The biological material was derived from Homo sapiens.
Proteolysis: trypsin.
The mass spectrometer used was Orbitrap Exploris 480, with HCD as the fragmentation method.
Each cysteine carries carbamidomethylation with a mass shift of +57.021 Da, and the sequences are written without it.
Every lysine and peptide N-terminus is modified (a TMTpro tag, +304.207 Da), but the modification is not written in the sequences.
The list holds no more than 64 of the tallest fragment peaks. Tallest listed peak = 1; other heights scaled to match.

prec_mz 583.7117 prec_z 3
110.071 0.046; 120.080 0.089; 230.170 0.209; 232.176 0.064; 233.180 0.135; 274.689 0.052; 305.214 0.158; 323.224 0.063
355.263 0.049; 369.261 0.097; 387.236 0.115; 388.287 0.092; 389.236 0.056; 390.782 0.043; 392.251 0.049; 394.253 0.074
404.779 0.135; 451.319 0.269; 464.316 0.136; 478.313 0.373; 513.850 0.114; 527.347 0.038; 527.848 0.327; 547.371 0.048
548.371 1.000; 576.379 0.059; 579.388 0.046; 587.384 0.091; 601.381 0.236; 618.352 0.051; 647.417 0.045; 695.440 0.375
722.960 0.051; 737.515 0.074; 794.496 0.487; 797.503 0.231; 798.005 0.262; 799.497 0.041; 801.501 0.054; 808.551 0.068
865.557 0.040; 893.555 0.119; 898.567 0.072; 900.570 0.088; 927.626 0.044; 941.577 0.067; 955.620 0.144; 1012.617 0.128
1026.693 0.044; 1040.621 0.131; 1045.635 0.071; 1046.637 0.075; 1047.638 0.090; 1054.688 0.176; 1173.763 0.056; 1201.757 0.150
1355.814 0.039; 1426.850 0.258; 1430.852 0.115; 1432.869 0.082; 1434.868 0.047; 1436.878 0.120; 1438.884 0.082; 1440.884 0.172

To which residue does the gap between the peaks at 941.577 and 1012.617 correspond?
The spacing comes out at 71.040. That corresponds to alanine (A), residue mass 71.037.

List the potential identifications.
1) KAFVFPK (prob. 0.99)

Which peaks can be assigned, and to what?
120.080: imm. F, 274.689: y2++, 305.214: tag ion, 369.261: b1++, 404.779: b2++, 451.319: y1, 478.313: b3++, 527.848: b4++, 548.371: y2, 601.381: b5++, 695.440: y3, 737.515: b1, 808.551: b2, 927.626: a3, 941.577: y5, 955.620: b3, 1012.617: y6, 1026.693: a4, 1054.688: b4, 1173.763: a5, 1201.757: b5

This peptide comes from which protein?
C-reactive protein (CRP, P02741), residues 25 to 31.

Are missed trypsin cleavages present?
1, C-terminal to K1.

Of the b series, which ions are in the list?
b1, b2, b3, b4 and b5.